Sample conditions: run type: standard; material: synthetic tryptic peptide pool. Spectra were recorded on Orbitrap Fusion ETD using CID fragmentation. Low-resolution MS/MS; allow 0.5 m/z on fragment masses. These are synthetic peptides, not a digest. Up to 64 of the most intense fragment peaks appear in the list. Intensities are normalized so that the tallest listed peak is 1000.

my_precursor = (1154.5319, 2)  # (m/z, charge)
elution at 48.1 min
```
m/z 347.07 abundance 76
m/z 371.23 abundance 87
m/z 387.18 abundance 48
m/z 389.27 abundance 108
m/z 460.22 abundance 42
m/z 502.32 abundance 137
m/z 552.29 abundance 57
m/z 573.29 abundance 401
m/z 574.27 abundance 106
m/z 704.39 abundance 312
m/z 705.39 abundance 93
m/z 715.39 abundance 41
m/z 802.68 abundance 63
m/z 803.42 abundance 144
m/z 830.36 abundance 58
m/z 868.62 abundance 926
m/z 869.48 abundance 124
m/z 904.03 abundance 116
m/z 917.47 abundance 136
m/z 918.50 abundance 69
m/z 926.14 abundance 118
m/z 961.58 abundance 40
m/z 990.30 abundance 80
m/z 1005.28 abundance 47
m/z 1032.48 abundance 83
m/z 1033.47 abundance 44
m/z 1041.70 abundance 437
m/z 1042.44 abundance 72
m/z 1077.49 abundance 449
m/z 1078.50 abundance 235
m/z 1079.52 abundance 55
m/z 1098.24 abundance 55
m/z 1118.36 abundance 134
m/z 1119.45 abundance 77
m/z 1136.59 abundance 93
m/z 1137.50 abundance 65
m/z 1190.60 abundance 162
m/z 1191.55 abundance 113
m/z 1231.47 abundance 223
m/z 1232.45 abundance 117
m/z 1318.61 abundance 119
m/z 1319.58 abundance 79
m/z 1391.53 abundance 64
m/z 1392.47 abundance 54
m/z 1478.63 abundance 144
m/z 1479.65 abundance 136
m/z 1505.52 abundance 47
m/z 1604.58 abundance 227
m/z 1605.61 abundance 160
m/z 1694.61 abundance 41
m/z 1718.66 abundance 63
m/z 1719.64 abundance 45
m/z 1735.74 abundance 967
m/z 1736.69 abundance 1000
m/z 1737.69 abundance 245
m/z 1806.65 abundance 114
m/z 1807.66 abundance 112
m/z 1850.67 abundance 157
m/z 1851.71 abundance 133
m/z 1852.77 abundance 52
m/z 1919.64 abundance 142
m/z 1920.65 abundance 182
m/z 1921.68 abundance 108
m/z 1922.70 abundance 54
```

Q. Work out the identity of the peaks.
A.
m/z 1736.69: y14 13C
m/z 1735.74: y14
m/z 868.62: y14^2
m/z 1077.49: y9
m/z 1041.70: y17^2
m/z 573.29: y5
m/z 704.39: y6
m/z 1078.50: y9 13C
m/z 1604.58: b13
m/z 1231.47: b10
m/z 1920.65: b16 13C
m/z 1190.60: y10
m/z 1605.61: b13 13C
m/z 1850.67: y15
m/z 803.42: y7
m/z 1478.63: y12
m/z 1919.64: b16
m/z 502.32: y4
m/z 917.47: y8
m/z 1479.65: y12 13C
m/z 1118.36: b9
m/z 1851.71: y15 13C
m/z 1318.61: y11
m/z 926.14: y15^2
m/z 1232.45: b10 13C
m/z 1806.65: b15
m/z 1191.55: y10 13C
m/z 1807.66: b15 13C
m/z 389.27: y3
m/z 574.27: y5 13C
m/z 705.39: y6 13C
m/z 371.23: y3-H2O
m/z 1032.48: y17-H2O^2
m/z 990.30: b8
m/z 1319.58: y11 13C
m/z 1119.45: b9 13C
m/z 918.50: y8 13C
m/z 1391.53: b11
m/z 830.36: b7
m/z 1098.24: y18^2
m/z 1392.47: b11 13C
m/z 387.18: b3
m/z 1505.52: b12
m/z 961.58: y16^2

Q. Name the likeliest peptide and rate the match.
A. ILC[Carbamidomethyl]ADPC[Carbamidomethyl]C[Carbamidomethyl]QIC[Carbamidomethyl]NVMALEIK (99%)

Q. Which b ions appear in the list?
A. b3, b7, b8, b9, b10, b11, b12, b13, b15 and b16.

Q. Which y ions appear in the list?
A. y3, y4, y5, y6, y7, y8, y9, y10, y11, y12, y14, y15, y16, y17 and y18.